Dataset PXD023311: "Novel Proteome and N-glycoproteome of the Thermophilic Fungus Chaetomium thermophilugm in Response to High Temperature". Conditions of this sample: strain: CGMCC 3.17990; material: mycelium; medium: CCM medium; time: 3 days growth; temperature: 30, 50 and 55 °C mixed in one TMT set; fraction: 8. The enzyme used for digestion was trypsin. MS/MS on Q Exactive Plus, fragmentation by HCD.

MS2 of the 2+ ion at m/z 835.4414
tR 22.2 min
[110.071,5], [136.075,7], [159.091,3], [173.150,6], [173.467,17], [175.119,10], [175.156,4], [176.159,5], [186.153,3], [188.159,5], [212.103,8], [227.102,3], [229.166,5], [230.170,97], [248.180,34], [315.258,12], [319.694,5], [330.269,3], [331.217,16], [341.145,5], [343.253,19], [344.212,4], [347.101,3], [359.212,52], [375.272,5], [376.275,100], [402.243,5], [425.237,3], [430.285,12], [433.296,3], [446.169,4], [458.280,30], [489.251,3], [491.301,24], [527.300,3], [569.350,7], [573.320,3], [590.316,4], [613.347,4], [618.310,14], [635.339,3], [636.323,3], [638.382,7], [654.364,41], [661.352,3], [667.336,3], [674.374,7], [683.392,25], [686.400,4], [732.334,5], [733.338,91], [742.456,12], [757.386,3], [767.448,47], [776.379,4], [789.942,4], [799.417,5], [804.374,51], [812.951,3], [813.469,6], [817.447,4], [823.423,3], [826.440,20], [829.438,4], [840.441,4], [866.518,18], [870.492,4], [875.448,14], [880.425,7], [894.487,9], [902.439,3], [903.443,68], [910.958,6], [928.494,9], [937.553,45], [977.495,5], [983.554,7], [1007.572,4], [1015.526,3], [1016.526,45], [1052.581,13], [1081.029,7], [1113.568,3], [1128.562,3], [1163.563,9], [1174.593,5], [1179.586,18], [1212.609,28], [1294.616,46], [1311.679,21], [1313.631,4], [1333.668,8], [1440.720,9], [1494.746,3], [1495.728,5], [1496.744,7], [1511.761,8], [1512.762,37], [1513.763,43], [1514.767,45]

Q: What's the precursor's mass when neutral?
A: A neutral mass of 1668.868 Da follows from (m/z − 1.00728) × 2.

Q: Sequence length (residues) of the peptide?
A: 10 residues long.

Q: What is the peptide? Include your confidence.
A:
- (tmt)-EVC(cam)DAVLYDK(tmt), 0.99

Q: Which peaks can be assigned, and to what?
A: y1 at 376.275; y2 at 491.301; y3 at 654.364; y4 at 767.448; y5 at 866.518; y6 at 937.553; y7 at 1052.581; y8 at 1212.609; y9 at 1311.679; b1 at 359.212; b2 at 458.280; b3 at 618.310; b4 at 733.338; b5 at 804.374; b6 at 903.443; b7 at 1016.526; b8 at 1179.586; b9 at 1294.616; a1 at 331.217; a2 at 430.285; a3 at 590.316; a5 at 776.379; a6 at 875.448; precursor-H2O^2 at 826.440; internal-C(cam)DA at 347.101; internal-VC(cam)DA at 446.169; immonium Y at 136.075; whole tag at 230.170
Further peaks fit a co-eluting peptide: (tmt)-GGPATVTDANLVLGR (2+, m/z 835.47): y1 at 175.119; b2 at 344.212; b5 at 613.347; y7 at 742.456; b7 at 813.469; b8 at 928.494; b10 at 1113.568